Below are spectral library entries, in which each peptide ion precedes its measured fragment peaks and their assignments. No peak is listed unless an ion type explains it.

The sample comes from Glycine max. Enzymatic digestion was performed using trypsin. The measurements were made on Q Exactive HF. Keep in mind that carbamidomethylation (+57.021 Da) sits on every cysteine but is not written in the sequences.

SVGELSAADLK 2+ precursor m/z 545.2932
84.08:1 [imm. K-17]
86.10:18 [imm. L/I]
129.10:4 [y1-18]
130.09:2 [y1-17]
147.11:5 [y1]
159.08:4 [int(SA)]
159.11:100 [a2]
187.07:7 [int(GE)]
187.11:19 [b2]
201.12:1 [int(LS)]
242.19:1 [y2-18]
244.13:6 [b3]
258.11:2 [int(AAD)]
260.20:10 [y2]
300.16:4 [int(GEL)]
345.14:5 [int(SAAD)]
373.17:2 [b4]
375.22:6 [y3]
387.19:1 [int(GELS)]
446.26:4 [y4]
517.30:4 [y5]
604.33:11 [y6]
717.41:8 [y7]
903.48:19 [y9]
Estimated probability: 99%